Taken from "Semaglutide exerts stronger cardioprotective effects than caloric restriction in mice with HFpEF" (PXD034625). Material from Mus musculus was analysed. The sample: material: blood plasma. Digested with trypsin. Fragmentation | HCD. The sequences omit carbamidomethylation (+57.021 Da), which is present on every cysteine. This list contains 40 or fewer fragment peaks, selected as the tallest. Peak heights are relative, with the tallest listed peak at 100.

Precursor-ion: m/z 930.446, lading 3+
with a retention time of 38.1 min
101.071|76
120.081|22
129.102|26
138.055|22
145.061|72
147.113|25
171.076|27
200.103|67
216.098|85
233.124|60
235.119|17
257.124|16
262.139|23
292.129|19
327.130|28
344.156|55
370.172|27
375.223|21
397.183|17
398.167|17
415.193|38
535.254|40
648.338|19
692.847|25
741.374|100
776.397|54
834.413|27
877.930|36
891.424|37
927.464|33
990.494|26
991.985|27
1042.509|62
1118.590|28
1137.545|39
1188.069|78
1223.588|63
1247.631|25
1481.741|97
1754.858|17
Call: SGAQATW[+3.9949]TEVSWPHEKVDGALCLDK
Certainty: strong
Mods: oxidation to kynurenine on W7 | Elemental formula: C121H185N33O41S | Monoisotopic mass: 2788.3126 Da | Share of listed intensity explained: 90% | Cleavages seen: 22 of 24 | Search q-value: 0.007 | Protein match: Hemopexin (Hpx, Q91X72) | Residues: 385-409 | Species: Mus musculus | Neutral mass: 2788.316 Da | Stretches of unproven order: S1-G2, G19-A20
Fragment assignments: 741.374 y13(2+); 1481.741 y13; 216.098 b3; 1188.069 y20(2+); 101.071 immonium Q; 145.061 b2; 200.103 int. AQ; 1223.588 y21(2+); 1042.509 y18(2+); 344.156 b4; 776.397 y7; 535.254 y4; 1137.545 y19(2+); 415.193 b5; 891.424 y8; 877.930 y15(2+); 927.464 y16(2+); 1118.590 y10; 327.130 b4-NH3; 834.413 y14(2+); 991.985 y17(2+); 990.494 y9; 129.102 y1-H2O; 147.113 y1; 692.847 y12(2+); 1247.631 y11; 262.139 y2; 375.223 y3; 648.338 y5; 292.129 int. TW[+3.9949]; 235.119 int. PH; 1754.858 y15; 398.167 b5-NH3; 397.183 b5-H2O; 257.124 int. GAQ